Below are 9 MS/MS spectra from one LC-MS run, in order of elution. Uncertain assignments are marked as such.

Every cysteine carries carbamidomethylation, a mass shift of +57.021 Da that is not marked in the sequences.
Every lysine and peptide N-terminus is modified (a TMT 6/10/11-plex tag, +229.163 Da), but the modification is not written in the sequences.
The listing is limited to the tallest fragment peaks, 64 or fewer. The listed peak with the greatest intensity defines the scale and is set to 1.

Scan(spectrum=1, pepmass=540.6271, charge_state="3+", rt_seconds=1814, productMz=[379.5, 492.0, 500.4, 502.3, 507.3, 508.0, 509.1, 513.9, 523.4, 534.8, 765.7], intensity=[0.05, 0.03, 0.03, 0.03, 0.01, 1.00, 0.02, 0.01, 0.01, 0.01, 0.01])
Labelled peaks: 379.5 (y5²⁺) | 500.4 (y7²⁺) | 508.0 (precursor-H3PO4³⁺)
Peptide call: SHS[Phospho]LEAPGKR (0.50) / S[Phospho]HSLEAPGKR (0.10)
Localization is not certain.
Observed mass: 1618.859 Da

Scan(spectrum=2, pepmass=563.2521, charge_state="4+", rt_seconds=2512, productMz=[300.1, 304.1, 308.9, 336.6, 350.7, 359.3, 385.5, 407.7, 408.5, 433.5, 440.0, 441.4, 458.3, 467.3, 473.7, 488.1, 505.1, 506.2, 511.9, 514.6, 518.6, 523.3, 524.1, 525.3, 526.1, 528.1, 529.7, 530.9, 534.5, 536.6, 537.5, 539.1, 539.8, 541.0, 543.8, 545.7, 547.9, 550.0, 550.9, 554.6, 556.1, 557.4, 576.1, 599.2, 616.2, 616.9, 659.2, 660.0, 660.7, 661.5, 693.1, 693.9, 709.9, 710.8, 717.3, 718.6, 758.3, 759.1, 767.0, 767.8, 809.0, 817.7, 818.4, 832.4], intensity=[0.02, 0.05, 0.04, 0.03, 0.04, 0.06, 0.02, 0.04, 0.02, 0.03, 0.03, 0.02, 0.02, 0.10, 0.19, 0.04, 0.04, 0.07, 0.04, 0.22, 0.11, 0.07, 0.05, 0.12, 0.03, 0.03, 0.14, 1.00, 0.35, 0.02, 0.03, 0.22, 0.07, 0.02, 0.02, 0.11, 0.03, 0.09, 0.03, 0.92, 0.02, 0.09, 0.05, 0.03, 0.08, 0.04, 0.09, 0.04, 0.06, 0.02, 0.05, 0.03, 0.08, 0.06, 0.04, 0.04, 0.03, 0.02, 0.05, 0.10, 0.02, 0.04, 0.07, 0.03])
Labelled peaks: 467.3 (b6²⁺) | 473.7 (y12³⁺) | 529.7 (y8²⁺) | 539.1 (precursor-H3PO4⁴⁺) | 545.7 (y14³⁺) | 616.2 (b3 or y10²⁺) | 659.2 (y11²⁺) | 717.3 (b4) | 832.4 (b5)
Peptide call: EEQTDTSDGESVT[Phospho]HHIR (0.40) / EEQTDTSDGES[Phospho]VTHHIR (0.35) / EEQTDTS[Phospho]DGESVTHHIR (0.20)
Localization is not certain.
Observed mass: 2248.979 Da

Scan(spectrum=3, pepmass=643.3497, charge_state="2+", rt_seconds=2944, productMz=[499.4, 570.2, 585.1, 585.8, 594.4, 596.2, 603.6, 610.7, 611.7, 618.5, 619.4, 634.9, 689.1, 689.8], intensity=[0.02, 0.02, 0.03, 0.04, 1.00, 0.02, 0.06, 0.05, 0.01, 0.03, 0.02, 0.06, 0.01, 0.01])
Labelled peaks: 499.4 (b3-H3PO4) | 594.4 (precursor-H3PO4²⁺) | 618.5 (y3)
Peptide call: SIS[Phospho]ANQK (0.50) / S[Phospho]ISANQK (0.40)
Localization is not certain.
Observed mass: 1284.685 Da

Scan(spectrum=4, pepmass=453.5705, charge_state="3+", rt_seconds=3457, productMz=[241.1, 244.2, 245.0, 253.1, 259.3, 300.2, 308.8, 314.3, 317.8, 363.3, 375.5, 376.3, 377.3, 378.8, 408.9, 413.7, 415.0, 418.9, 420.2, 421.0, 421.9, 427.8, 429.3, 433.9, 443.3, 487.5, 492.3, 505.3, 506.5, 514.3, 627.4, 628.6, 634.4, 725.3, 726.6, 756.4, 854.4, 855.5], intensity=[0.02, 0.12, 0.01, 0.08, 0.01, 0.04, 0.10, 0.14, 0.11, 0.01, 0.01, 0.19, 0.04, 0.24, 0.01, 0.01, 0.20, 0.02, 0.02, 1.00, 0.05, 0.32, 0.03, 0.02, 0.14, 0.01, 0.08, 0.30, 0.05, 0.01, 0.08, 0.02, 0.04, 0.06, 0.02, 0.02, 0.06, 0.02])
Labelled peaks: 314.3 (b4-H3PO4²⁺) | 317.8 (y3²⁺) | 376.3 (y1) | 377.3 (y1+i) | 378.8 (b5-H3PO4²⁺) | 421.0 (precursor-H3PO4³⁺) | 427.8 (b5²⁺) | 443.3 (b6-H3PO4²⁺) | 492.3 (b6²⁺) | 505.3 (y2) | 514.3 (b3-H3PO4) | 627.4 (b4-H3PO4) | 628.6 (b4-H3PO4+i) | 634.4 (y3) | 725.3 (b4) | 756.4 (b5-H3PO4) | 854.4 (b5) | 855.5 (b5+i)
Peptide call: T[Phospho]NSLEEK (0.85) / TNS[Phospho]LEEK (0.10)
Localization is not certain.
Monoisotopic mass: 1357.6896 Da | Bond coverage: 3 of 6 | Observed mass: 1357.690 Da

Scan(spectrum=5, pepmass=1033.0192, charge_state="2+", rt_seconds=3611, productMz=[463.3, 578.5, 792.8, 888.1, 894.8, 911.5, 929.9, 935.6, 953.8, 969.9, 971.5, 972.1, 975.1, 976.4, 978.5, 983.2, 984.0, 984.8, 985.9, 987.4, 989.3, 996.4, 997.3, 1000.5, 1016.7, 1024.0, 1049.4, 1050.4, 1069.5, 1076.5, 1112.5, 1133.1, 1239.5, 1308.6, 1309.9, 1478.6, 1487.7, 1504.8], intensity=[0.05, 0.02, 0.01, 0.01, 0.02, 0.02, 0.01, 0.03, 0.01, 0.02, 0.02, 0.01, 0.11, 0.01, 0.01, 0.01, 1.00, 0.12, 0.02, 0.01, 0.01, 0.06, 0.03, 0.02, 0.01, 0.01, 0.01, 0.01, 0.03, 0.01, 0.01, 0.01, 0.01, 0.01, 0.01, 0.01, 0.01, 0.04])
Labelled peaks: 463.3 (y2) | 578.5 (y3) | 971.5 (b5-H3PO4) | 984.0 (precursor-H3PO4²⁺) | 996.4 (y7) | 997.3 (y7+i) | 1069.5 (b5) | 1504.8 (b10-H3PO4)
Peptide call: KSLS[Phospho]DSESDDSK (0.45) / KS[Phospho]LSDSESDDSK (0.25) / KSLSDS[Phospho]ESDDSK (0.10)
Localization is not certain.
Observed mass: 2064.024 Da

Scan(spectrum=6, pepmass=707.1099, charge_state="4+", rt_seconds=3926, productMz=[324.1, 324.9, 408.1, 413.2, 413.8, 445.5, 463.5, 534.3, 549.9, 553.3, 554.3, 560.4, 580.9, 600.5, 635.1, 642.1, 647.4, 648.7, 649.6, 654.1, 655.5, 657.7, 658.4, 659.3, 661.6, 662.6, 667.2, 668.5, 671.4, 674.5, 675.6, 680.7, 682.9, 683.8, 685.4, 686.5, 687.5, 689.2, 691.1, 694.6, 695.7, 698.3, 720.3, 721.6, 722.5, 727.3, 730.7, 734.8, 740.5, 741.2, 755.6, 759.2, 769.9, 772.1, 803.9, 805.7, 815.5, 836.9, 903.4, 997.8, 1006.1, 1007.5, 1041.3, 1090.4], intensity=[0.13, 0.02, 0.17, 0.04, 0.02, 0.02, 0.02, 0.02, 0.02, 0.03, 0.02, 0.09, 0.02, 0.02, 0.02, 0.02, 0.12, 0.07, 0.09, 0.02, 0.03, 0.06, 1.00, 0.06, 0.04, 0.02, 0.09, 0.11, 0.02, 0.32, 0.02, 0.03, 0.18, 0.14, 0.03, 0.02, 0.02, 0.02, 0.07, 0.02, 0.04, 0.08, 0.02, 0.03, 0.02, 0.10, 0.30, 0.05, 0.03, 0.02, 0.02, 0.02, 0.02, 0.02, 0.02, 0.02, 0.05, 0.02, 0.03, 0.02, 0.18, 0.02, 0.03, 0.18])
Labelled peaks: 324.1 (y4²⁺) | 408.1 (y6²⁺) | 463.5 (y2) | 647.4 (y4) | 682.9 (precursor-H3PO4⁴⁺) | 730.7 (b11²⁺) | 815.5 (y6) | 1006.1 (b16²⁺) | 1041.3 (b18-H3PO4²⁺) | 1090.4 (b18²⁺)
Peptide call: SDAAPAASDSKPSS[Phospho]AEPAPSSK (0.40) / SDAAPAASDSKPS[Phospho]SAEPAPSSK (0.25) / SDAAPAAS[Phospho]DSKPSSAEPAPSSK (0.10) / SDAAPAASDS[Phospho]KPSSAEPAPSSK (0.05)
Localization is not certain.
Observed mass: 2824.410 Da

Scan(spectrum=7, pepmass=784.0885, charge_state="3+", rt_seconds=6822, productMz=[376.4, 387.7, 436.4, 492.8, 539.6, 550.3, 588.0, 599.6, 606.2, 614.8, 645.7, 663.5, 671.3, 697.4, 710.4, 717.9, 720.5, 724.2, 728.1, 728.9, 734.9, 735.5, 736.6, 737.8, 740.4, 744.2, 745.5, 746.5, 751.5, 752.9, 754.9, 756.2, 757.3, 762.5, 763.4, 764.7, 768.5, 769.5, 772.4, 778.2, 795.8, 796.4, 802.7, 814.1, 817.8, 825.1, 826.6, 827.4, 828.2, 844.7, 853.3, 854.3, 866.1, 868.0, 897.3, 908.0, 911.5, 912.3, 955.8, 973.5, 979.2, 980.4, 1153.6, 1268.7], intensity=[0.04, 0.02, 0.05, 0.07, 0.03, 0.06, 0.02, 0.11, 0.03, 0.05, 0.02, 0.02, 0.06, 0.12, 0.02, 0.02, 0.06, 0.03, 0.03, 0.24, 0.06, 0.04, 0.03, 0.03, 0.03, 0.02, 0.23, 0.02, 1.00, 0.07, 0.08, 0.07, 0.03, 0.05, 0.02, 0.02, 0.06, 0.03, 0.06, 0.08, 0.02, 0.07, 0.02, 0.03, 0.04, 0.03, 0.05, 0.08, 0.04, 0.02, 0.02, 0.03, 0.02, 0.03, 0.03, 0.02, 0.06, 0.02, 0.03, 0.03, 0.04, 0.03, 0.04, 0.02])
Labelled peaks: 436.4 (b4-H3PO4²⁺) | 492.8 (b5-H3PO4²⁺) | 550.3 (b6-H3PO4²⁺) | 599.6 (b6²⁺) | 614.8 (b7-H3PO4²⁺) | 671.3 (b8-H3PO4²⁺) | 697.4 (y4) | 720.5 (b8²⁺) | 728.9 (b9-H3PO4²⁺) | 751.5 (precursor-H3PO4³⁺) | 796.4 (y5) | 911.5 (y6) | 1153.6 (y8) | 1268.7 (y9)
Peptide call: KSQS[Phospho]IDEIDVGTYK (0.70) / KS[Phospho]QSIDEIDVGTYK (0.30)
Localization is not certain.
Observed mass: 2349.244 Da

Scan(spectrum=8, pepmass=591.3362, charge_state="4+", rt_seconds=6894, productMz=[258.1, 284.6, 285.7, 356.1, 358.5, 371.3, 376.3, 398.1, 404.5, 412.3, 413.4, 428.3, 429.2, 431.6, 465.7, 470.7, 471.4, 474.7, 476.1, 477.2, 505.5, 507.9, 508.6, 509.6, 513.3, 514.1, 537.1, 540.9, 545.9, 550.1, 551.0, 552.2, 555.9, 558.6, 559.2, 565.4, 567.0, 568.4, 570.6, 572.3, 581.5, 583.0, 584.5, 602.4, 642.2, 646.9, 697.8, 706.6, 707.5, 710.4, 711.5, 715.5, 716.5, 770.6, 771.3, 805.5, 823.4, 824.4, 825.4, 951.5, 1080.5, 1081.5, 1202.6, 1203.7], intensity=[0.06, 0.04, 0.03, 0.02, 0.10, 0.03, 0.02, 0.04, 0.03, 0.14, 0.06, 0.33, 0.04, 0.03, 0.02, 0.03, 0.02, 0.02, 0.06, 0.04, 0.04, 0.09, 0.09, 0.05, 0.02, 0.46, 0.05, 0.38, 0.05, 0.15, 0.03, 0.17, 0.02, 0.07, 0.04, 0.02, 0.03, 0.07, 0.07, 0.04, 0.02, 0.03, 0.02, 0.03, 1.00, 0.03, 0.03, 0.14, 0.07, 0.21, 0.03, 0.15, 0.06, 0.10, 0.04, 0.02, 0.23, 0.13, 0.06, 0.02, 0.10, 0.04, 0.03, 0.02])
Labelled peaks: 358.5 (y4²⁺) | 376.3 (y1) | 412.3 (b5²⁺) | 428.3 (y7³⁺) | 505.5 (y2) | 514.1 (y9³⁺) | 540.9 (b7²⁺) | 642.2 (y7²⁺) | 706.6 (y8²⁺) | 710.4 (b4) | 711.5 (b4+i) | 715.5 (y4) | 716.5 (y4+i) | 770.6 (y9²⁺) | 805.5 (b5-H2O) | 823.4 (b5) | 824.4 (b5+i) | 951.5 (b6) | 1080.5 (b7) | 1081.5 (b7+i)
Peptide call: SS[Phospho]PEIQEPIKPLEK (0.85) / S[Phospho]SPEIQEPIKPLEK (0.15)
Localization is not certain.
Monoisotopic mass: 2361.3165 Da | Bond coverage: 7 of 13 | Observed mass: 2361.316 Da

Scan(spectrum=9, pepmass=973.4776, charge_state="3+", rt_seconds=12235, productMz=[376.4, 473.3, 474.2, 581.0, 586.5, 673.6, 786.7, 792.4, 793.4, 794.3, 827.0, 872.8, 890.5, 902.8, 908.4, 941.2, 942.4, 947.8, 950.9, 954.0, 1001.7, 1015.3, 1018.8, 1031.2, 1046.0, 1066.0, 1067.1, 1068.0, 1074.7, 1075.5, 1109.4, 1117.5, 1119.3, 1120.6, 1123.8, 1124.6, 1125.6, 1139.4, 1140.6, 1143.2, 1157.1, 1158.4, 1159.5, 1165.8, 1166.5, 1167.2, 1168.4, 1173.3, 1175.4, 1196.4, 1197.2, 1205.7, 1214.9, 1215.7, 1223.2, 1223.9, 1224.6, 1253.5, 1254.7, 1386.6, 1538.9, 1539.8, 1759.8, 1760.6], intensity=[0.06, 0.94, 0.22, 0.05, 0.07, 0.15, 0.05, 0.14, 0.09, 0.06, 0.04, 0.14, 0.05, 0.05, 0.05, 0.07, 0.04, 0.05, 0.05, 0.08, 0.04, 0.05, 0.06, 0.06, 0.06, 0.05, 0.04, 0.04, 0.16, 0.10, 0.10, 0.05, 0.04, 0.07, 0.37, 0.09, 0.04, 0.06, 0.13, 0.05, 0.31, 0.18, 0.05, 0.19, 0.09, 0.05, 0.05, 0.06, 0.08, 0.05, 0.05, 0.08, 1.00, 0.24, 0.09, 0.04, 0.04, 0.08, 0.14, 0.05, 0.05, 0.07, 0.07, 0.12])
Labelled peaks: 376.4 (y1) | 473.3 (y2) | 474.2 (y2+i) | 586.5 (y3) | 673.6 (y4 or y10²⁺) | 786.7 (y5) | 792.4 (b6-H3PO4) | 793.4 (b6-H3PO4+i) | 872.8 (y14²⁺) | 890.5 (b6) | 1015.3 (y17²⁺) | 1074.7 (b19-H3PO4²⁺) | 1123.8 (b19²⁺) | 1167.2 (b20²⁺) | 1175.4 (b9) | 1214.9 (b21-H2O²⁺) | 1223.2 (b22-H3PO4²⁺) | 1254.7 (b10-H2O) | 1759.8 (b15)
Peptide call: SAPS[Phospho]S[Phospho]APSTPLSTDAPEFLSIPK (0.50) / S[Phospho]APS[Phospho]SAPSTPLSTDAPEFLSIPK (0.10) / S[Phospho]APSS[Phospho]APSTPLSTDAPEFLSIPK (0.10) / SAPS[Phospho]SAPST[Phospho]PLSTDAPEFLSIPK (0.05)
Localization is not certain.
Observed mass: 2917.411 Da

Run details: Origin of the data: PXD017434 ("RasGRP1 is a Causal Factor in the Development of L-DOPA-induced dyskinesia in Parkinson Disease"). In terms of species, the sample is from Mus musculus. Recorded for this sample: material: striatum; treatment: L-DOPA; extract: phosphopeptide enrichment (Fe-NTA). Enzyme used for proteolysis: trypsin. MS/MS on Orbitrap Fusion, fragmentation by CID. Fragment m/z values are accurate only to about 0.5.